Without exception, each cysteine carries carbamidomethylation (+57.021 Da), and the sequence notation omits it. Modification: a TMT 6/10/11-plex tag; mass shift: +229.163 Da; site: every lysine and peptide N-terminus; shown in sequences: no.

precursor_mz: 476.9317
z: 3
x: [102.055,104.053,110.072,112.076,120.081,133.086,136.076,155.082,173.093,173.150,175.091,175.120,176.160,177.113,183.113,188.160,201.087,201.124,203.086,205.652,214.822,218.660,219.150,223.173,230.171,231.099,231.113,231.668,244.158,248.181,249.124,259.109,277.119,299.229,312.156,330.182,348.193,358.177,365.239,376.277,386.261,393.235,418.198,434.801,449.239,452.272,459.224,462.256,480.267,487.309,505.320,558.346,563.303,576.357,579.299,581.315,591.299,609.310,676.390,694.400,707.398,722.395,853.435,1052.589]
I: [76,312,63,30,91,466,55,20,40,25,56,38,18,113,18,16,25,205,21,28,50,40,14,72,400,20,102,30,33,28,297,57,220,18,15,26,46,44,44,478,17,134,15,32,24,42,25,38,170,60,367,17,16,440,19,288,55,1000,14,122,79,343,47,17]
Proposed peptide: YSEIMAEK
Certainty: 0.99
Modifications: only the fixed ones
Chemical formula: C58[13C]8H107N11[15N]2O19S
Mass error: -0.2 ppm
Explained intensity: 67%
Protein: Deoxynucleotidyltransferase terminal-interacting protein 2 (DNTTIP2, Q5QJE6)
Precursor neutral mass: 1427.773 Da
Ion assignments: immonium E (102.055); immonium M (104.053); immonium Y (136.076); internal-AE-CO (173.093); internal-MA-CO (175.091); internal-AE (201.087); internal-MA (203.086); whole tag (230.171); y2-H2O(2+) (244.158); a1 (365.239); y1 (376.277); b1 (393.235); a2 (452.272); b2-H2O (462.256); b2 (480.267); y2-H2O (487.309); y2 (505.320); y3-H2O (558.346); y3 (576.357); a3 (581.315); b3-H2O (591.299); b3 (609.310); a4 (694.400); y4 (707.398); b4 (722.395); b5 (853.435)

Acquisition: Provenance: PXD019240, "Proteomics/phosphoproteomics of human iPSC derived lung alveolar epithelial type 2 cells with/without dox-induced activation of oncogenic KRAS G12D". The sample material stems from Homo sapiens. Sample conditions: strain: iPSC line with NKX2-1 GFP and SFTPC tdTomato reporters; material: iPSC-derived alveolar epithelial type 2 cells; genotype: doxycycline-inducible KRAS G12D in AAVS1; extract: whole proteome; tmt mix: doxycycline vs vehicle. The digesting enzyme was trypsin. Measured on Q Exactive HF-X. Multiply charged fragments may be listed at their singly charged m/z, since the data were charge-deconvoluted.